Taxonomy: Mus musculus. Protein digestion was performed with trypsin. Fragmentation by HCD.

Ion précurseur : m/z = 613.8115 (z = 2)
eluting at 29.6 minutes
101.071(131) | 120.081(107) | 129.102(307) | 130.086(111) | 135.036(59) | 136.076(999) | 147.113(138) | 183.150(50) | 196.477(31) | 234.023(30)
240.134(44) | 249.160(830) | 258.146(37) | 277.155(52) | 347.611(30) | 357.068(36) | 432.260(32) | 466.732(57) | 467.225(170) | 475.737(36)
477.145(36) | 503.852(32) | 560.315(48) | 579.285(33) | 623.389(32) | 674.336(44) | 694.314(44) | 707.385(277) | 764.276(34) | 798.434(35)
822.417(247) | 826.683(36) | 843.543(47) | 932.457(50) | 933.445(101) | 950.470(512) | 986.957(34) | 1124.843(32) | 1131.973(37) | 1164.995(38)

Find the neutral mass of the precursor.
Computed: 1225.608 Da. Method: (m/z − 1.00728) × 2.

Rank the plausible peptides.
YIQDFQREK
Chance of being right: 0.99

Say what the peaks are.
| m/z | ion |
|---|---|
| 101.071 | Imm-Q |
| 120.081 | Imm-F |
| 129.102 | y1-18 |
| 130.086 | y1-17 |
| 136.076 | Imm-Y |
| 147.113 | y1 |
| 249.160 | a2 |
| 258.146 | y2-18 |
| 277.155 | b2 |
| 432.260 | y3 |
| 466.732 | y7-18^2 |
| 475.737 | y7^2 |
| 560.315 | y4 |
| 707.385 | y5 |
| 822.417 | y6 |
| 932.457 | y7-18 |
| 950.470 | y7 |

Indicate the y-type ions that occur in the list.
y1, y3, y4, y5, y6 and y7.